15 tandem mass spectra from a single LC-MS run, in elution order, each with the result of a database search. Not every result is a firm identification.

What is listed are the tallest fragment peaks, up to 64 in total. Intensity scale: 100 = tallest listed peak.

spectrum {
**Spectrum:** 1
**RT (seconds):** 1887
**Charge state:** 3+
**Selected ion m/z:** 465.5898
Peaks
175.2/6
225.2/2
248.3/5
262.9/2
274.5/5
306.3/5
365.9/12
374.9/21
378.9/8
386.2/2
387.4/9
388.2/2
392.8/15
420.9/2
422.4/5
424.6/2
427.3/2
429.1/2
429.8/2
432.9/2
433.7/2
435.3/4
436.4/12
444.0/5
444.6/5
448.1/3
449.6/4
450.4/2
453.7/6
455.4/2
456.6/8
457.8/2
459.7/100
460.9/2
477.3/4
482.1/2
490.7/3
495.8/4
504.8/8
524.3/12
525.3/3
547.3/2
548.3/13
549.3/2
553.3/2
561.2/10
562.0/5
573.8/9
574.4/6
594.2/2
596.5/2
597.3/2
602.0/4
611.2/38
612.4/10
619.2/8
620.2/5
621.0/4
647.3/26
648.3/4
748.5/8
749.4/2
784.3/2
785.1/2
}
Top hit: [TMT6plex]-SC[Carbamidomethyl]AVHSHIVR (confidence 99%)
Ion assignments:
- 175.2: y1
- 306.3: y5²⁺
- 365.9: y6-H2O²⁺
- 374.9: y6²⁺
- 387.4: y3
- 392.8: b5²⁺
- 436.4: b6²⁺
- 477.3: b2
- 504.8: b7²⁺
- 524.3: y4
- 525.3: y4+i
- 548.3: b3
- 549.3: b3+i
- 561.2: b8²⁺
- 611.2: y5 or b9²⁺
- 647.3: b4
- 648.3: b4+i
- 748.5: y6
- 749.4: y6+i
- 784.3: b5

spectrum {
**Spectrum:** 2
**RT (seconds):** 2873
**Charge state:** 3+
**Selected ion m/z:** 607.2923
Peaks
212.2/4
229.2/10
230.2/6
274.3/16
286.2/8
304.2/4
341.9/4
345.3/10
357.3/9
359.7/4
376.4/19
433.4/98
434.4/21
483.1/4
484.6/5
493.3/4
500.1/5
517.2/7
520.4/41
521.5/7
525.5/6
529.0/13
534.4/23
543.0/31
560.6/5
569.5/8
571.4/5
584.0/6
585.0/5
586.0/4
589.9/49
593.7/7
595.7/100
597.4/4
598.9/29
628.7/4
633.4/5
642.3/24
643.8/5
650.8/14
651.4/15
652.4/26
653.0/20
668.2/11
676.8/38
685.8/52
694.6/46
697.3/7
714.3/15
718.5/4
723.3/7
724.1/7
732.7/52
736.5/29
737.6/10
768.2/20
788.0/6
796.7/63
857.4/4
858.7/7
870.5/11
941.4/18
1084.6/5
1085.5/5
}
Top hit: NNGAC[Carbamidomethyl]PSHFVESSGK[TMT6plex] (confidence 99%)
Ion assignments:
- 212.2: b2-NH3
- 229.2: b2
- 286.2: b3
- 304.2: y4²⁺
- 357.3: b4
- 376.4: y1
- 433.4: y2
- 434.4: y2+i
- 493.3: b9²⁺
- 500.1: b5-NH3
- 517.2: b5
- 520.4: y3
- 521.5: y3+i
- 543.0: b10²⁺
- 560.6: y8²⁺
- 569.5: y14³⁺
- 597.4: b6-NH3
- 650.8: b12²⁺
- 652.4: y10²⁺
- 694.6: b13²⁺
- 718.5: y5-H2O
- 732.7: y11²⁺
- 736.5: y5
- 737.6: y5+i
- 768.2: y12²⁺
- 796.7: y13²⁺
- 1084.6: b10

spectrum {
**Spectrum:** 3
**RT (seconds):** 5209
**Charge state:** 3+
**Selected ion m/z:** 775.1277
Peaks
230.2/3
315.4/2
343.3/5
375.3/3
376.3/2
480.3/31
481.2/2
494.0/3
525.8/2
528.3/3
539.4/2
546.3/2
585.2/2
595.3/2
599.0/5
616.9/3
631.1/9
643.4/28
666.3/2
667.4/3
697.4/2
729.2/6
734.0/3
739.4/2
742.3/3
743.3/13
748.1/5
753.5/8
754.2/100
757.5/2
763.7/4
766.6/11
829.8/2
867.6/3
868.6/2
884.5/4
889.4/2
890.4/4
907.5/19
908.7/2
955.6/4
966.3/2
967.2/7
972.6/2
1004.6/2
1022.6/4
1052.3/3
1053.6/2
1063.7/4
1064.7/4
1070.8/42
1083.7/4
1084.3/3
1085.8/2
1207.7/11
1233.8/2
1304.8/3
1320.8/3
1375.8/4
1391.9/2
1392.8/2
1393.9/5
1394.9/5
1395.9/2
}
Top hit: [TMT6plex]-SAGTM[Oxidation]K[TMT6plex]PLPVTVQYK[TMT6plex] (confidence 90%)
Ion assignments:
- 525.8: b6²⁺
- 528.3: b4-H2O
- 539.4: y2
- 546.3: b4
- 631.1: b8²⁺
- 667.4: y3
- 729.2: b10²⁺
- 766.6: y4
- 867.6: y5
- 1063.7: y7

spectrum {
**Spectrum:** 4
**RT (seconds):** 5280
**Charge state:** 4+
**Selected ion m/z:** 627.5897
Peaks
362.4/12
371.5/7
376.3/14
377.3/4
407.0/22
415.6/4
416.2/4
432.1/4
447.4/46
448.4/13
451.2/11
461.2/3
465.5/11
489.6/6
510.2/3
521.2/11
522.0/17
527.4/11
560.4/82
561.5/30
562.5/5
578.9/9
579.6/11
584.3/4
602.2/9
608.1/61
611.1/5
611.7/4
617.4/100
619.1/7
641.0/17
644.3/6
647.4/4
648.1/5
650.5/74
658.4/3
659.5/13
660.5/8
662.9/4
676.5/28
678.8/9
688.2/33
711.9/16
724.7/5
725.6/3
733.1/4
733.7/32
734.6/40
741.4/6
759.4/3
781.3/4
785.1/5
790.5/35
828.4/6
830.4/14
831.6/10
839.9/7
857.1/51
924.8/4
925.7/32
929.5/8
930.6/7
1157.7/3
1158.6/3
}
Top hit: [TMT6plex]-ETPTTAVIDGHN[Deamidated]GMGHVIAK[TMT6plex] (confidence 98%)
Ion assignments:
- 376.3: y1
- 377.3: y1+i
- 447.4: y2
- 448.4: y2+i
- 451.2: y11³⁺
- 465.5: b7²⁺
- 560.4: y3
- 561.5: y3+i
- 578.9: y9²⁺
- 608.1: b10²⁺
- 617.4: y16³⁺ or b16³⁺
- 647.4: y10²⁺
- 658.4: b4
- 659.5: y4
- 733.7: y12²⁺ or b12²⁺
- 741.4: b5-H2O
- 759.4: b5
- 830.4: b6
- 925.7: y16²⁺
- 929.5: b7
- 1157.7: b9
- 1158.6: b9+i

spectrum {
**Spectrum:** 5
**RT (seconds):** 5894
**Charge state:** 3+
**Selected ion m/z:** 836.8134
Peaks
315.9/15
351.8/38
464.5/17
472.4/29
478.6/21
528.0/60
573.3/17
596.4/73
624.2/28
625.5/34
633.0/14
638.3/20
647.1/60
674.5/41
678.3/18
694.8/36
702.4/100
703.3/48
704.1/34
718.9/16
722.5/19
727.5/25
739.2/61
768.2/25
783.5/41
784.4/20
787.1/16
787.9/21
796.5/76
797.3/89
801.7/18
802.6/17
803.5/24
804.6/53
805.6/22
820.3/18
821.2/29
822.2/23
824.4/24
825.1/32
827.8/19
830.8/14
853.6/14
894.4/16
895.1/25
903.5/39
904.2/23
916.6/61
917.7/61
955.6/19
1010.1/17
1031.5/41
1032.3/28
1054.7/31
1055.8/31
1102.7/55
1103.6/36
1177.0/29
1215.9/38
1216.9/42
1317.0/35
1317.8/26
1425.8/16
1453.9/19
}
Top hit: [TMT6plex]-K[TMT6plex]DGPVVHTLADIETTPLSR picked at isotope +1 (confidence 99%)
Ion assignments:
- 351.8: b2²⁺
- 472.4: y4
- 478.6: b5²⁺
- 528.0: b6²⁺
- 573.3: y5
- 596.4: b7²⁺
- 647.1: b8²⁺
- 674.5: y6 or a2
- 702.4: b2
- 703.3: b2+i
- 727.5: y13²⁺
- 739.2: b10²⁺
- 796.5: b11²⁺
- 803.5: y7
- 830.8: precursor-H2O³⁺
- 903.5: y17²⁺
- 916.6: y8
- 917.7: b13²⁺
- 955.6: b5
- 1031.5: y9
- 1054.7: b6
- 1102.7: y10
- 1103.6: y10+i
- 1215.9: y11
- 1317.0: y12
- 1317.8: y12+i
- 1453.9: y13

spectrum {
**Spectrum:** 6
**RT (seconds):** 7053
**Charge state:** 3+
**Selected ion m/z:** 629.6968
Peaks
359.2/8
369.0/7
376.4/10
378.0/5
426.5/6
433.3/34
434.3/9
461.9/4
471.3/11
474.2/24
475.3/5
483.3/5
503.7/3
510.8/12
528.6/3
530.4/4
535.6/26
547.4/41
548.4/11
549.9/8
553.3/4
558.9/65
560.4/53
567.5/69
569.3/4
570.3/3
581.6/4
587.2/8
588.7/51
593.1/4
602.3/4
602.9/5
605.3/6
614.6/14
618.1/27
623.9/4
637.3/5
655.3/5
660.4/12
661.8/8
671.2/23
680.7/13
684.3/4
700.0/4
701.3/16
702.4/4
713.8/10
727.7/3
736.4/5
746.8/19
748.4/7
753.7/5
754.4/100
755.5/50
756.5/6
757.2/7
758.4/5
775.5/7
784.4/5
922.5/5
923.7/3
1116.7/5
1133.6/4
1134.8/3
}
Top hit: [TMT6plex]-GLAPSVPAW[Trp->Kynurenin]DLNGK[TMT6plex] (confidence 90%)
Ion assignments:
- 359.2: y1-NH3
- 376.4: y1
- 433.3: y2
- 434.3: y2+i
- 461.9: b8²⁺
- 471.3: b3
- 547.4: y3
- 548.4: y3+i
- 567.5: y8²⁺
- 605.3: b10-H2O²⁺
- 614.6: b10²⁺
- 655.3: b5
- 660.4: y4
- 661.8: b11-H2O²⁺
- 671.2: b11²⁺
- 754.4: b6
- 755.5: b6+i
- 775.5: y5
- 922.5: b8
- 923.7: b8+i
- 1133.6: y8
- 1134.8: y8+i

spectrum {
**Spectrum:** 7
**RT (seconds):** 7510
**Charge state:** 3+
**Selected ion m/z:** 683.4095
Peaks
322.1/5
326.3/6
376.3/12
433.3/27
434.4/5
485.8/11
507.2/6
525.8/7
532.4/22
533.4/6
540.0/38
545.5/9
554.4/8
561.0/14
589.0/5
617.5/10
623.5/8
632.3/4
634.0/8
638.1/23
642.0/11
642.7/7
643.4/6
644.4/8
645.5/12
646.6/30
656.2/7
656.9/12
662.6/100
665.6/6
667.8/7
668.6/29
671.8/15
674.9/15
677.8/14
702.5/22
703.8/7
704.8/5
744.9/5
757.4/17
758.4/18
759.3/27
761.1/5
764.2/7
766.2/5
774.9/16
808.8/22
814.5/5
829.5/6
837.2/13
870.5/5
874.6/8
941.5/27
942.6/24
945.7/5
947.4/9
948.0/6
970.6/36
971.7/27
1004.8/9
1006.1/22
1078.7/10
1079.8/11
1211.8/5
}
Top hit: [TMT6plex]-AILDDIAHPVEIVGK[TMT6plex] (confidence 99%)
Ion assignments:
- 376.3: y1
- 433.3: y2
- 434.4: y2+i
- 485.8: y7²⁺
- 532.4: y3
- 533.4: y3+i
- 540.0: b8²⁺
- 554.4: y8²⁺
- 638.1: b10²⁺ or y10-NH3²⁺
- 645.5: y4
- 646.6: y10²⁺
- 677.8: precursor-H2O³⁺
- 702.5: b11²⁺
- 703.8: y11²⁺
- 757.4: b5
- 759.3: b12²⁺
- 808.8: b13²⁺
- 837.2: b14²⁺
- 870.5: b6
- 874.6: y14²⁺
- 941.5: b7
- 970.6: y7
- 971.7: y7+i
- 1078.7: b8

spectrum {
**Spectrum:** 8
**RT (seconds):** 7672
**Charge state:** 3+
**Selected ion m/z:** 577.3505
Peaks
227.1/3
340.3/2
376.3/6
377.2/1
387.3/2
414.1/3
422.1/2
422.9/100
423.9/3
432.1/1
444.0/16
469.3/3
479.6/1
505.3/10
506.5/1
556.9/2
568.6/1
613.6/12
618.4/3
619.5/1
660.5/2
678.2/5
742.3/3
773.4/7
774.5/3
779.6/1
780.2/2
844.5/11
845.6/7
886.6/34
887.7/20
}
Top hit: [TMT6plex]-ISTQ[Deamidated]LIPELEK[TMT6plex] (confidence 90%)
Ion assignments:
- 376.3: y1
- 377.2: y1+i
- 387.3: b5²⁺
- 422.9: y5²⁺
- 444.0: b6²⁺
- 505.3: y2
- 506.5: y2+i
- 613.6: b9²⁺
- 618.4: y3
- 619.5: y3+i
- 660.5: b4
- 678.2: b10²⁺
- 773.4: b5
- 774.5: b5+i
- 844.5: y5
- 845.6: y5+i
- 886.6: b6
- 887.7: b6+i

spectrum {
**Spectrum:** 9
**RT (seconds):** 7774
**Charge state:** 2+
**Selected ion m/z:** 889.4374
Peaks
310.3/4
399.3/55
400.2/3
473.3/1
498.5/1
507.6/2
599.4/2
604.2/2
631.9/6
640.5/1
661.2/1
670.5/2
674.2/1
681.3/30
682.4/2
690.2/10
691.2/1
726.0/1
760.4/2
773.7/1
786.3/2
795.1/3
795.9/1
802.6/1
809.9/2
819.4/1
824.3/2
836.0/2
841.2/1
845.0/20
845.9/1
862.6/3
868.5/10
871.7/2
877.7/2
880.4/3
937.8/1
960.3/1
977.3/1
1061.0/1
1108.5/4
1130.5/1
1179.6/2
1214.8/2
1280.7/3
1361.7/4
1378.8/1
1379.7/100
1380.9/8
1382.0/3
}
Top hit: [TMT6plex]-N[Deamidated]QC[Carbamidomethyl]GEASMATVPIVA (confidence 55%) or [TMT6plex]-NQ[Deamidated]C[Carbamidomethyl]GEASMATVPIVA (confidence 40%)
These differ only in where the modification sits.
Ion assignments (first sequence):
- 399.3: y4
- 400.2: y4+i
- 599.4: y6
- 690.2: b4
- 691.2: b4+i
- 862.6: a6
- 880.4: precursor-H2O²⁺
- 1108.5: b8
- 1179.6: b9
- 1280.7: b10
- 1361.7: b11-H2O
- 1379.7: b11
- 1380.9: b11+i

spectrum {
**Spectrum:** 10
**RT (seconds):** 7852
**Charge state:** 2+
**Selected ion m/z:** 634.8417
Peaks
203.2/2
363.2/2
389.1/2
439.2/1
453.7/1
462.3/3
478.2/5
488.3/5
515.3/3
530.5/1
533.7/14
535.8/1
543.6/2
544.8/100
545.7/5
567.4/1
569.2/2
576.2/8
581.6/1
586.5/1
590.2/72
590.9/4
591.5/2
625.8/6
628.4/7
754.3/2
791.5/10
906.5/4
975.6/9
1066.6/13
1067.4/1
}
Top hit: [TMT6plex]-ATLLYDC[Carbamidomethyl]IA (confidence 90%)
Ion assignments:
- 203.2: y2
- 363.2: y3
- 478.2: y4
- 515.3: b3
- 625.8: precursor-H2O²⁺
- 628.4: b4
- 754.3: y6
- 791.5: b5
- 906.5: b6
- 1066.6: b7

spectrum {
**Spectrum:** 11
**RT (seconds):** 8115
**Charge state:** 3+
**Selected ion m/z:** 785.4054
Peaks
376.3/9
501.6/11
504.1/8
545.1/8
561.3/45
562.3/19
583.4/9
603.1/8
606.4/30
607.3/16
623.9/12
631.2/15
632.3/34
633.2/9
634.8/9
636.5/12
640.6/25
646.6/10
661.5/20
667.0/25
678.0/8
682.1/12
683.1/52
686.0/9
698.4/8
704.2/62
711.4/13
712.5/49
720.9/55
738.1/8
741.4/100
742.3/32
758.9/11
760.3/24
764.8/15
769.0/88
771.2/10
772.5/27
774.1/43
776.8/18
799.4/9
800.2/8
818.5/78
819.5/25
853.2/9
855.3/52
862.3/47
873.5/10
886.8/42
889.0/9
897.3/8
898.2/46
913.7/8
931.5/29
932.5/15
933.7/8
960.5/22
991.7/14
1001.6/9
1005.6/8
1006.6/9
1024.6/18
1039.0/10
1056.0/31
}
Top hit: [TMT6plex]-AASFPGLQSN[Deamidated]GYIWAPSTTR (confidence 80%)
Ion assignments:
- 561.3: y5
- 562.3: y5+i
- 606.4: b4
- 607.3: b4+i
- 631.2: b11²⁺
- 632.3: y6
- 633.2: y6+i
- 712.5: b12²⁺
- 741.4: y13²⁺
- 769.0: b13²⁺
- 818.5: y7
- 819.5: y7+i
- 862.3: b14²⁺
- 873.5: b7
- 931.5: y8
- 932.5: y8+i
- 1001.6: b8

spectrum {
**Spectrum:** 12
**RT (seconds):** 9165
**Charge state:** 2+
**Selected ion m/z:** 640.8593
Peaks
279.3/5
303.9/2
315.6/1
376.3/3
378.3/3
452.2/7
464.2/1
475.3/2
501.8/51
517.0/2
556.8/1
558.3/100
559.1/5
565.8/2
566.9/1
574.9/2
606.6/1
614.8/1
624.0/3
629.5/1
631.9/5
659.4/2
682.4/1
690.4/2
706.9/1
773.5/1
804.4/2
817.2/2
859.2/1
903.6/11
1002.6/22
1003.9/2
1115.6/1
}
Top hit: [TMT6plex]-SFPEGGVVIF (confidence 99%)
Ion assignments:
- 279.3: y2
- 378.3: y3
- 631.9: precursor-H2O²⁺
- 690.4: b4
- 804.4: b6
- 903.6: b7
- 1002.6: b8

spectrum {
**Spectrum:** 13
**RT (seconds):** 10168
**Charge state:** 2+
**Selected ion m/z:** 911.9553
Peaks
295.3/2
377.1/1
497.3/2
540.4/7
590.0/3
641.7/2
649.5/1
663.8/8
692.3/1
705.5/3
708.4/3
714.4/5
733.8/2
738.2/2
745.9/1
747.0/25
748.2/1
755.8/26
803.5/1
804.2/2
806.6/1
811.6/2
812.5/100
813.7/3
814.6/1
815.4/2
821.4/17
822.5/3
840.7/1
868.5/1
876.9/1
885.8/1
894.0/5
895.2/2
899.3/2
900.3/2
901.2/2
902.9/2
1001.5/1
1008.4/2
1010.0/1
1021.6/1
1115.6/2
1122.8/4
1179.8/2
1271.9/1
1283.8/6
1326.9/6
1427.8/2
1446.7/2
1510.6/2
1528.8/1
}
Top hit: [TMT6plex]-FYPANWNGFTTLY (confidence 90%)
Ion assignments:
- 540.4: b2
- 708.4: b4
- 815.4: y7
- 1008.4: b6
- 1122.8: b7
- 1179.8: b8
- 1283.8: y11
- 1326.9: b9
- 1427.8: b10

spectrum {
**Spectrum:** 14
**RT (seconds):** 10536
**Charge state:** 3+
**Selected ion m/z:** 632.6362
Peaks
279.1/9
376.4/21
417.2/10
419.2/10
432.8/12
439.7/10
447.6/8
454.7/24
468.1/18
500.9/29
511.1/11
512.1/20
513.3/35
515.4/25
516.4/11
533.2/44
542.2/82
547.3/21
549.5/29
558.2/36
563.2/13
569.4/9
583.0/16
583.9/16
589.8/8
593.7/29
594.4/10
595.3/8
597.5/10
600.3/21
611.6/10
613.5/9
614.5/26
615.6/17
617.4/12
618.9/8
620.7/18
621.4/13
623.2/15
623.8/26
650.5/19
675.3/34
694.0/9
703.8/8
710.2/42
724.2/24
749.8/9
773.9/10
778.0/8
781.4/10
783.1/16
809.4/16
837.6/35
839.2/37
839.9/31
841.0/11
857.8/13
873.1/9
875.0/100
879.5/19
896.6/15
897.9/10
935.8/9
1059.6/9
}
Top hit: [TMT6plex]-DFTMIYDAYSQLAE (confidence 90%)
Ion assignments:
- 547.3: y5
- 558.2: b7²⁺
- 675.3: b9²⁺
- 710.2: y6
- 724.2: b4
- 781.4: y7
- 783.1: b11²⁺
- 837.6: b5
- 839.2: b12²⁺
- 875.0: b13²⁺
- 896.6: y8
- 1059.6: y9

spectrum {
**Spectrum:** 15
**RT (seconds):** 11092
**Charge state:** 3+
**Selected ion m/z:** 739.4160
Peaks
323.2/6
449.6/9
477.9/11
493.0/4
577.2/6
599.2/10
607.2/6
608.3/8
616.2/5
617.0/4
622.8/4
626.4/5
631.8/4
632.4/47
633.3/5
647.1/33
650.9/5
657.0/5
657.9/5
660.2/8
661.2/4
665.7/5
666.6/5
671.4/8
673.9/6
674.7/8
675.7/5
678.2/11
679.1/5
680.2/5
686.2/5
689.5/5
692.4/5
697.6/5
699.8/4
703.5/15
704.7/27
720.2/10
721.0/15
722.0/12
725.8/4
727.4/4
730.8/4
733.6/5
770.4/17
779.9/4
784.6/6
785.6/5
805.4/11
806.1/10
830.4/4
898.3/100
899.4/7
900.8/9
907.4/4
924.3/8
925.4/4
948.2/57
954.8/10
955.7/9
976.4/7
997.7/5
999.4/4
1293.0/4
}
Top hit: [TMT6plex]-LVTQLLGPQIFVANAVGC[Carbamidomethyl]S (confidence 90%)
Ion assignments:
- 323.2: y3
- 449.6: b6²⁺
- 477.9: b7²⁺
- 493.0: y5
- 607.2: y6
- 647.1: b10²⁺
- 660.2: y7-H2O
- 671.4: b4
- 678.2: y7
- 679.1: y7+i
- 720.2: b11²⁺
- 770.4: b12²⁺
- 784.6: b5
- 805.4: b13²⁺
- 898.3: b15²⁺
- 924.3: y9
- 925.4: y9+i
- 954.8: b7

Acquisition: Sample source (organism): Paratrimastix pyriformis. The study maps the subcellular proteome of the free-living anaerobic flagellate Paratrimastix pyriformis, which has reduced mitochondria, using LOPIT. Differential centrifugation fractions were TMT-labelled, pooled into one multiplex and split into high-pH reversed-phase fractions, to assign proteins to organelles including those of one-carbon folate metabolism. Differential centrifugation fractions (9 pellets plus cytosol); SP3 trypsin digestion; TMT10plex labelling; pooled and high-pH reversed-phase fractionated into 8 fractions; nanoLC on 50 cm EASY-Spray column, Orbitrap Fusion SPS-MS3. Sample conditions: material: cells; tmt channels: differential centrifugation subcellular fractions (LOPIT). The protein sample was treated with trypsin for digestion. Instrument and fragmentation method: Orbitrap Fusion, CID. Fragment masses are of low resolution, good to about 0.5 m/z.